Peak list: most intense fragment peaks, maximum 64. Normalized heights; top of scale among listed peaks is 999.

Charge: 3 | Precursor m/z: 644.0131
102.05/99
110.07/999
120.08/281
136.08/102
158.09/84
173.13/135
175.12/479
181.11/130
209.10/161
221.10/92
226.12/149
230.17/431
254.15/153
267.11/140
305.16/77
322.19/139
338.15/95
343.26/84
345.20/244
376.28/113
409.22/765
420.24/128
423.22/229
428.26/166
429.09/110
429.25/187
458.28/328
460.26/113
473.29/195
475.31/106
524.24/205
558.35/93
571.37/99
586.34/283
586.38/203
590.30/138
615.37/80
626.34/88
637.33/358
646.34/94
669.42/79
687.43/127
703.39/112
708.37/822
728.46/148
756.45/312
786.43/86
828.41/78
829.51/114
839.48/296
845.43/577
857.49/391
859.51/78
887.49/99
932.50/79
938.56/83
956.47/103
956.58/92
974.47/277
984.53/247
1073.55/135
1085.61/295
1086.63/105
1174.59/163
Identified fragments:
175.12  y_1
322.19  y_2
409.22  y_3
524.24  y_4
637.33  y_5
708.37  y_6
845.43  y_7
423.22  y_7^2
974.47  y_8
1174.59  y_10
345.20  b_1
458.28  b_2
586.34  b_3
756.45  b_5
857.49  b_6
1085.61  b_8
158.09  y_1-NH3
305.16  y_2-NH3
626.34  b_4-NH3
839.48  b_6-H2O
938.56  b_7-H2O
558.35  a_3
181.11  int. HA-CO
209.10  int. HA
267.11  int. EH
338.15  int. EHA
102.05  imm E
110.07  imm H
120.08  imm F
230.17  tag ion
Leading candidate: [TMT6plex]-DLQGLTVEHAIDSFR
Confidence in the match: 99%
Elemental formula: C82[13C]4H137N22[15N]O27 | Theoretical neutral mass: 1929.0159 Da | Precursor mass error: +0.8 ppm | Explained intensity: 68% | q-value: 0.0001 | Neutral mass: 1929.017 Da

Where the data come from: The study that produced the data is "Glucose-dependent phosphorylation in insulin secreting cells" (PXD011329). The sample comes from Rattus norvegicus. Sample conditions: strain: INS-1E; material: cell lysate; medium: Krebs-Ringer bicarbonate HEPES buffer; multiplexed conditions: high glucose 16.7 mM and low glucose 2.5 mM at 5, 30 and 60 min. Enzyme: trypsin. Spectra were acquired on LTQ Orbitrap Elite.